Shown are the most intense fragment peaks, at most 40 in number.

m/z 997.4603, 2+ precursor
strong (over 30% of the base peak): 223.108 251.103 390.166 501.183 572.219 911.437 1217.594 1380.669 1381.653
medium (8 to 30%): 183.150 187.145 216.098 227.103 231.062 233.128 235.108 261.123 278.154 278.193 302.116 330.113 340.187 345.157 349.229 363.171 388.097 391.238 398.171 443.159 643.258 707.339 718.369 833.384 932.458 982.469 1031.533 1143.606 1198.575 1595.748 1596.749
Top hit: SYFSQYGEVVDC[+125.0477]VIMK with an M+1 precursor
Assignment confidence: 90%
Competing matches: -
Source protein: DAZ-associated protein 1 (DAZAP1, Q96EP5)
Location: 28-43
Protein's organism: Homo sapiens
Precursor neutral mass: 1992.906 Da (M+1 peak)
Ions assigned: int. SQ 216.10, a2 223.11, int. FS 235.11, b2 251.10, y2 278.15, y3 391.24, b3 398.17, int. VDC[+125.0477] 443.16, y5 718.37, y6 833.38, y7 932.46, y8 1031.53, y10 1217.59, y13 1595.75, y13 iso1 1596.75

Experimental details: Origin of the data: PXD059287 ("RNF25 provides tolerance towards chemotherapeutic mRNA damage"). The sample was sourced from Homo sapiens. The sample: strain: HAP1; material: cells; dose: 5 µM; time: 4 hours; extract: diGly (ubiquitin remnant) peptide enrichment. Digestion of the proteins employed trypsin. MS/MS on Q Exactive Plus, fragmentation by HCD.